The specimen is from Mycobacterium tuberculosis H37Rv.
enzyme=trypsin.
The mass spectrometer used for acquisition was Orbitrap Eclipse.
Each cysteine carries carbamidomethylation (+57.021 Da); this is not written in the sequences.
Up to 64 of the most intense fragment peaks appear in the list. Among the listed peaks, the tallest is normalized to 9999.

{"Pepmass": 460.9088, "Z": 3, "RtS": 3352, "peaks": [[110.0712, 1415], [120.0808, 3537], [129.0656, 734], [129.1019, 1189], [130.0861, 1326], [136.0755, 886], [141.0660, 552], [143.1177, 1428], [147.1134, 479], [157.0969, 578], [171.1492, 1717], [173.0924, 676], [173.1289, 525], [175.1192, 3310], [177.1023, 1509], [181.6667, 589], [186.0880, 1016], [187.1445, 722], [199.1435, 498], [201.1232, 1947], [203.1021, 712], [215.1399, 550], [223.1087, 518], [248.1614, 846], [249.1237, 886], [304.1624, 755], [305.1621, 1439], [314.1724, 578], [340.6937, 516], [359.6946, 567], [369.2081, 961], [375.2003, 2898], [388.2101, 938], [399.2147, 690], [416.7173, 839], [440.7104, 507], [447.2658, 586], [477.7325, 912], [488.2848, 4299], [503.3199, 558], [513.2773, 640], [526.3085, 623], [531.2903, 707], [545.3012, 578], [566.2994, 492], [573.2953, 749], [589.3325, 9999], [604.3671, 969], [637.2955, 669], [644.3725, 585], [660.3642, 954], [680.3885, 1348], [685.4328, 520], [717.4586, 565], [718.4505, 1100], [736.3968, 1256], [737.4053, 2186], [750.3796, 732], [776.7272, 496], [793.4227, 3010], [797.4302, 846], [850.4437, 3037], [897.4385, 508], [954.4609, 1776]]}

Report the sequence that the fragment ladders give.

A precursor at m/z 460.9088 with charge 3+ means a neutral mass of 1379.705 Da.

We read the y series from the C-terminus, starting from water plus a proton (19.018):
y1 175.1192: +156.1014 = R
y 526.3085: +351.1893 = an unresolved gap
y 680.3885: +154.0800 = tentatively G + P, order unknown
y 737.4053: +57.0168 = G
y 897.4385: +160.0332 = C(+57.02)
y 954.4609: +57.0224 = G
Taking the last y ion from MH+ leaves 426.25 = an unresolved gap

For the b series, read from the N-terminus and start from a proton (1.007):
b2 199.1435: +198.1362 = a mass that would fit V + V
b3 314.1724: +115.0289 = D

Between the cleavages of b 314.1724 and y 954.4609, by the precursor mass: 113.09 = L/I

From these steps alone: [gap 198.1362]DLGCG[gap 154.0800][gap 351.1893]R. Mass does not tell L from I, so L stands for either.

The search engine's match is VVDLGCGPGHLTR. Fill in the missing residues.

The gap of 198.1362 is VV, calculated 198.137.
The gap of 154.0800 is PG, calculated 154.074.
The gap of 351.1893 is HLT, calculated 351.191.
Peptide mass: 1379.698 Da (calculated).

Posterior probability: 99%
Identified fragments: 110.0712 (H immonium); 171.1492 (a2); 175.1192 (y1); 199.1435 (b2); 314.1724 (b3); 340.6937 (y6²⁺); 369.2081 (y7²⁺); 440.7104 (y8-NH3²⁺); 477.7325 (y9²⁺); 526.3085 (y4); 566.2994 (y5-NH3); 680.3885 (y6); 737.4053 (y7); 897.4385 (y8); 954.4609 (y9)
Looks chimeric with: AGGFTLAER (2+), giving 129.0656 (b2); 186.0880 (b3); 304.1624 (y2); 375.2003 (y3); 488.2848 (y4); 589.3325 (y5); 736.3968 (y6); 793.4227 (y7); 850.4437 (y8)